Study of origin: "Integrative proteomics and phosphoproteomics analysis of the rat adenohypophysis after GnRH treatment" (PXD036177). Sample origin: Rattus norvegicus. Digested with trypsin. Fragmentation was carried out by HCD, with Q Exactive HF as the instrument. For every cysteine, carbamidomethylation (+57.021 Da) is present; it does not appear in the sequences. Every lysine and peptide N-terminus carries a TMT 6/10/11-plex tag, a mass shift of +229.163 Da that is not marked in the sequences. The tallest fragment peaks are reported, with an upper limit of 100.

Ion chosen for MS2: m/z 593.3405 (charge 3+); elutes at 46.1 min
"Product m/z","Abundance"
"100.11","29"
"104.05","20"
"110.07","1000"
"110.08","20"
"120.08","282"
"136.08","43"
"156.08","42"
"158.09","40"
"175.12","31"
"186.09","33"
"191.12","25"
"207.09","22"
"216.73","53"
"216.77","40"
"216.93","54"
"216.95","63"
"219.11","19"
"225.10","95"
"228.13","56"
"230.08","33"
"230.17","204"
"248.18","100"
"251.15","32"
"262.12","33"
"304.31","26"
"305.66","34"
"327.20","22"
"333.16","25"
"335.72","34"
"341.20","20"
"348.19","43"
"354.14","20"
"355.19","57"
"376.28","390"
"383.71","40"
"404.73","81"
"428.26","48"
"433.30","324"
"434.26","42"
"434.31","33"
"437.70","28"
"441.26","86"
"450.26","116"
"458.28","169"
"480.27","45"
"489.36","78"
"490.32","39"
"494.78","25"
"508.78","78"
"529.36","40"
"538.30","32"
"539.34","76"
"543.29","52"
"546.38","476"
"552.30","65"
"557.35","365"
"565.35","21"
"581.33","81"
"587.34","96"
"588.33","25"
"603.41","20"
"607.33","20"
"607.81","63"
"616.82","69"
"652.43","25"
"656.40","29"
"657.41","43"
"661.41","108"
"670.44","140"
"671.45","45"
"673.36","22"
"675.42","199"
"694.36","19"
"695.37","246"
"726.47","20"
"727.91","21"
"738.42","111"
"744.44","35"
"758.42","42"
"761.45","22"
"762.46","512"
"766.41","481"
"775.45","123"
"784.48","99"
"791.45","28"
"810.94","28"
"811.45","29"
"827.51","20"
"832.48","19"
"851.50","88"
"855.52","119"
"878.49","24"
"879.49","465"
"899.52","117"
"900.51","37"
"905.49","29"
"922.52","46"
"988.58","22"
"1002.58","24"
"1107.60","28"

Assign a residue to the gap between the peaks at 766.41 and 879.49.
The peaks are 113.08 apart, matching leucine or isoleucine (L/I) with residue mass 113.08.

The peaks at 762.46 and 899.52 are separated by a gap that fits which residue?
With a residue mass of 137.06, histidine (H) matches the gap of 137.06.

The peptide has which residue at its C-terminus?
Lysine, written K.

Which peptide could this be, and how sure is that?
GFFNALHSELGK
Est. probability: 0.99

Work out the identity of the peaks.
imm(H) 110.07; y5 762.46; b5 766.41; y3 546.38; b6 879.49; y1 376.28; y2 433.30; imm(F) 120.08; b4 695.37; intact tag 230.17; y4 675.42; y6 899.52; y6(2+) 450.26; a5 738.42; precursor-18(3+) 587.34; HS internal 225.10; a6 851.50; y6-18(2+) 441.26; b3 581.33; b7(2+) 508.78; b9(2+) 616.82; b8(2+) 552.30; b9-18(2+) 607.81; b8-18(2+) 543.29; b2 434.26; NA-28 internal 158.09; y3-17 529.36; NA internal 186.09; FN internal 262.12; LH internal 251.15; FNA internal 333.16; b10(2+) 673.36; HS-18 internal 207.09; HSE internal 354.14

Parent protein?
Dehydrogenase/reductase 7 (Dhrs7, D4A0T8), residues 212 to 223.

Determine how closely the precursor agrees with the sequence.
The m/z calculates to 593.3382, so the error is +3.8 ppm.

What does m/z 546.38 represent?
It is y3 at m/z 546.38: the last 3 residues (LGK), charge 1+.

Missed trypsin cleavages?
Missed sites: 0.